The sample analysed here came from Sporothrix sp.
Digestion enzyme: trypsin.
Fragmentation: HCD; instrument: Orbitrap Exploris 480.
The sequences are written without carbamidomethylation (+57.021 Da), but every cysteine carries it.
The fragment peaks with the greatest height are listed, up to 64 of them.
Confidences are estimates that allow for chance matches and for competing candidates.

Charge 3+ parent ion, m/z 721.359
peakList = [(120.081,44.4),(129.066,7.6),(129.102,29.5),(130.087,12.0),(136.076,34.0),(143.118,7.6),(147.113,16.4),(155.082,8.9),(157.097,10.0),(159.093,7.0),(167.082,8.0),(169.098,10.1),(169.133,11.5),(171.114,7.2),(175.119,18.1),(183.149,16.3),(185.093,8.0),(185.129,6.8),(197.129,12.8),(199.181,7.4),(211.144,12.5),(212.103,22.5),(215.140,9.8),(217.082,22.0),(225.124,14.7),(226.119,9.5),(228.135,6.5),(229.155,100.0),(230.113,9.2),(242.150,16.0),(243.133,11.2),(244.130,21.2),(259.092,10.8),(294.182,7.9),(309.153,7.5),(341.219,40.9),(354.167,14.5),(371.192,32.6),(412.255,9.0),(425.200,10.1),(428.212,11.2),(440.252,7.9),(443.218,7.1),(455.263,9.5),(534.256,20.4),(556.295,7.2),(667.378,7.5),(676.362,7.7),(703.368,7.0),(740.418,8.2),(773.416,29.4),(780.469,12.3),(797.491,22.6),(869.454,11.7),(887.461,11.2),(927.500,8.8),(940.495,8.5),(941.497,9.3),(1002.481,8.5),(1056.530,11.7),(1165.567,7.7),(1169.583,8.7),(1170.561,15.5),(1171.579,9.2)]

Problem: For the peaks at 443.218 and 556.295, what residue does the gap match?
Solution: The peaks are 113.077 apart, matching leucine or isoleucine (L/I) with residue mass 113.084.

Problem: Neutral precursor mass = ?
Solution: First m/z − 1.00728, then × 3: 2161.055 Da.

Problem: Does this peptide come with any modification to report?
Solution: No modifications to list.

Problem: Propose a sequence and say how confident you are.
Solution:
- EELALIEQAYDNPGTTLER | 0.99

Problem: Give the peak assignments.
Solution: 136.08 = Imm-Y, 175.12 = y1, 259.09 = b2, 354.17 = b3-H2O, 425.20 = b4-H2O, 443.22 = b4, 556.30 = b5, 676.36 = y6, 773.42 = y7, 869.45 = y8-H2O, 887.46 = y8, 1002.48 = y9, 1165.57 = y10

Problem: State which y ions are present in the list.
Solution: y1, y6, y7, y8, y9 and y10.